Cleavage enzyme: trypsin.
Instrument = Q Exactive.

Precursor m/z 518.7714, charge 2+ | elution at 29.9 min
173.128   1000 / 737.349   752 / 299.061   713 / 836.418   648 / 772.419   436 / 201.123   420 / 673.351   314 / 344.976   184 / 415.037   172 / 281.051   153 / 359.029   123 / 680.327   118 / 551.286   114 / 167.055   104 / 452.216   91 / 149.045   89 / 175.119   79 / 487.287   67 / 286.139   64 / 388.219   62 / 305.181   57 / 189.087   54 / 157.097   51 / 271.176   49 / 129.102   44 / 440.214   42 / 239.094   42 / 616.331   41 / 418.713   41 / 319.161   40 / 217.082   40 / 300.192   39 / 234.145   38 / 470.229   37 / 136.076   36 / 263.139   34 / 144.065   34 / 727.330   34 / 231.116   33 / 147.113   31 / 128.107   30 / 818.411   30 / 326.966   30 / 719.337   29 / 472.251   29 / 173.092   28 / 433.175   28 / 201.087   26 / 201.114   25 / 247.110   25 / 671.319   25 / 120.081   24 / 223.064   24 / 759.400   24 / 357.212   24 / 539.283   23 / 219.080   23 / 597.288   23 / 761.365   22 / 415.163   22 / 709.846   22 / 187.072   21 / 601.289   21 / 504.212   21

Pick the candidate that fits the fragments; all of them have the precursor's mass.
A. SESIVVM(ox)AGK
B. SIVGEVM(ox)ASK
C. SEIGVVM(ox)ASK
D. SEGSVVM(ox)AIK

B
Matches (b and y ions) = 2 for A, 12 for B, 6 for C and 2 for D.

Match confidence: 0.99
Fragment ions: y1 +K 147.113, y2 +S 234.145, y3 +A 305.181, y4 +M(ox) 452.216, y5 +V 551.286, y6 +E 680.327, y7 +G 737.349, y8 +V 836.418, y8^2 418.713, b2 +SI 201.123, b3 +V 300.192, b4 +G 357.212, y1-H2O 129.102, y4-CH4SO 388.219, y5-CH4SO 487.287, y6-CH4SO 616.331, y7-CH4SO 673.351, y7-H2O 719.337, y8-CH4SO 772.419, y8-H2O 818.411, a2 173.128, VG internal 157.097, GE internal 187.072, M(ox)A internal 219.080, VM(ox) internal 247.110, VGE internal 286.139, GEVM(ox) internal 433.175